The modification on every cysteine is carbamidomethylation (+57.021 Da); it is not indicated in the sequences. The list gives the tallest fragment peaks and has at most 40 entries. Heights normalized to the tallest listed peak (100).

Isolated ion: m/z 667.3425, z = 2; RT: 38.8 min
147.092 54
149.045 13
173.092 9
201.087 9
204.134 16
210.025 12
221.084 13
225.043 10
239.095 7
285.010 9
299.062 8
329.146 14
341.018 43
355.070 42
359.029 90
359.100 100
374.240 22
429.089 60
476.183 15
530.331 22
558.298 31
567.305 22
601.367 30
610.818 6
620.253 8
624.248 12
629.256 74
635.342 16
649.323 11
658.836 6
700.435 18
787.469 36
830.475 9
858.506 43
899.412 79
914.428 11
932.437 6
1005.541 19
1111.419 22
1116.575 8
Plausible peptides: {"AEQM[Oxidation]ASVAGVGLGK": 0.99}
Calculated monoisotopic mass: 1332.6708 Da | Error: -0.2 ppm | Intensity explained: 33% | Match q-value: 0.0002 | Protein match: Hypothetical periplasmic protein (cbdbA1106, A0A916NZK7) | Organism: Dehalococcoides mccartyi
Peak identities: a2 = 173.09 | b2 = 201.09 | y2 = 204.13 | b3 = 329.15 | y4 = 374.24 | b4 = 476.18 | y6 = 530.33 | y12-H2O^2 = 558.30 | y12^2 = 567.31 | y7 = 601.37 | p-CH4SO^2 = 635.34 | p-NH3^2 = 658.84 | y8 = 700.44 | y9 = 787.47 | y10 = 858.51 | y11 = 1005.54 | y12-NH3 = 1116.58

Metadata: Biological source: Dehalococcoides mccartyi CBDB1. Recorded for this sample: strain: CBDB1; material: cells; medium: carbonate-buffered synthetic medium with acetate, hydrogen and 1,2,3-trichlorobenzene. The peptides result from digestion with trypsin.